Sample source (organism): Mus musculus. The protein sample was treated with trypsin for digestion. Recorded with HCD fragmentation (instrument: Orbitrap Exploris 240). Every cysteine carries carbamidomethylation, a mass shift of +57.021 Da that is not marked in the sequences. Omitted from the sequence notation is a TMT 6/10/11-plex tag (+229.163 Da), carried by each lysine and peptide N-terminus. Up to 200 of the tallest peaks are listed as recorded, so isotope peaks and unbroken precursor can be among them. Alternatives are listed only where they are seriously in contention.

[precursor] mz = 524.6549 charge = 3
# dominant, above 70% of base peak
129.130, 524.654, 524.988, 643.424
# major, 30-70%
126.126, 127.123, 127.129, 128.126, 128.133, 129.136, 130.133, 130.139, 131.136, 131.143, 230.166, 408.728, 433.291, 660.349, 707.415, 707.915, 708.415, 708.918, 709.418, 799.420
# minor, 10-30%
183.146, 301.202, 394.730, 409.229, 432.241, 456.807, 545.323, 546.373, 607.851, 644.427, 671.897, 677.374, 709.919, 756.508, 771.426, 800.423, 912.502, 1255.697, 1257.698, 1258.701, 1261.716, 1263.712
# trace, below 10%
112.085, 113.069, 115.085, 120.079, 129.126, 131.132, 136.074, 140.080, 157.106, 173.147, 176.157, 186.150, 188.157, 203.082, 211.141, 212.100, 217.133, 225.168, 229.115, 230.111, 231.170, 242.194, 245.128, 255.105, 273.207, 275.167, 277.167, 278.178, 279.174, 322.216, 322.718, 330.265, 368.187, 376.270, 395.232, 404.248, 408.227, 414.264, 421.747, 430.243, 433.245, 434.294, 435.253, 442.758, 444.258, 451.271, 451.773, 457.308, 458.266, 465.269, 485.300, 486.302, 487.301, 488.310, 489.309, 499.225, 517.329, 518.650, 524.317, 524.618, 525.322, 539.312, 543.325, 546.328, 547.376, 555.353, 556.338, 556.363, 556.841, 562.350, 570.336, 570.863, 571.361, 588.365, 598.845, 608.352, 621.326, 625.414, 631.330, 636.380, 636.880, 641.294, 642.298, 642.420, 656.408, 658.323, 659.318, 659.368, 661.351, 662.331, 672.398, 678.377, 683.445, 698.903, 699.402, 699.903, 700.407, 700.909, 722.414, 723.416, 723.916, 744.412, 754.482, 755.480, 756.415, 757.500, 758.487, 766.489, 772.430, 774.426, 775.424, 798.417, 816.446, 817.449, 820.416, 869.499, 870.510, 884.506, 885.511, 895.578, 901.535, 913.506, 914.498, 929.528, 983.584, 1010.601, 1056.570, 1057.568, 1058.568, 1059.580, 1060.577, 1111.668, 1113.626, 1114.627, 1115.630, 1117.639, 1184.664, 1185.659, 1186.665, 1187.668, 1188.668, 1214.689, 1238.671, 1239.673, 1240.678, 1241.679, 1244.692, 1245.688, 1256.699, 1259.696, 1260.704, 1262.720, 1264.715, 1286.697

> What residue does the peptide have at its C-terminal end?
Lysine, i.e. K.

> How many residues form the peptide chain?
10 residues.

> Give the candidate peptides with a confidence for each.
AMLDRIPLGK
Assignment confidence: confident

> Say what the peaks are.
112.09 imm. R-NH3, 126.13 reporter, 127.12 reporter, 127.13 reporter, 128.13 reporter, 128.13 reporter, 129.13 reporter, 129.13 reporter, 129.14 reporter, 130.13 reporter, 130.14 reporter, 131.13 reporter, 131.14 reporter, 131.14 reporter, 183.15 int(IP-CO), 211.14 int(IP), 217.13 int(ML-CO), 229.12 int(LD), 230.17 cleaved tag, 231.17 cleaved tag isotope, 245.13 int(ML), 273.21 a1, 301.20 b1, 322.22 y4^2+, 322.72 y4^2+ isotope, 376.27 y1, 404.25 a2, 408.73 b5^2+, 409.23 b5^2+ isotope, 432.24 b2, 433.25 b2 isotope, 433.29 y2, 434.29 y2 isotope, 456.81 y6^2+, 457.31 y6^2+ isotope, 465.27 b6^2+, 517.33 a3, 518.65 prec-H2O^3+, 524.65 prec^3+, 524.99 prec^3+ isotope, 525.32 prec^3+ 2nd isotope, 545.32 b3, 546.33 b3 isotope, 546.37 y3, 547.38 y3 isotope, 562.35 y8-NH3^2+, 570.34 b8^2+, 570.86 y8^2+, 571.36 y8^2+ isotope, 598.85 b9^2+, 625.41 y4-H2O, 636.38 y9^2+, 636.88 y9^2+ isotope, 643.42 y4, 644.43 y4 isotope, 660.35 b4, 661.35 b4 isotope, 756.51 y5, 799.42 b5-NH3, 800.42 b5-NH3 isotope, 816.45 b5, 817.45 b5 isotope, 895.58 y6-NH3, 901.54 a6, 912.50 b6-NH3, 913.51 b6-NH3 isotope, 929.53 b6, 1010.60 y7-NH3

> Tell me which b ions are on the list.
b1, b2, b3, b4, b5, b6, b8 and b9.

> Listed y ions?
y1, y2, y3, y4, y5, y6, y8 and y9.

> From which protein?
L-xylulose reductase (Dcxr, Q91X52), residues 199 to 208.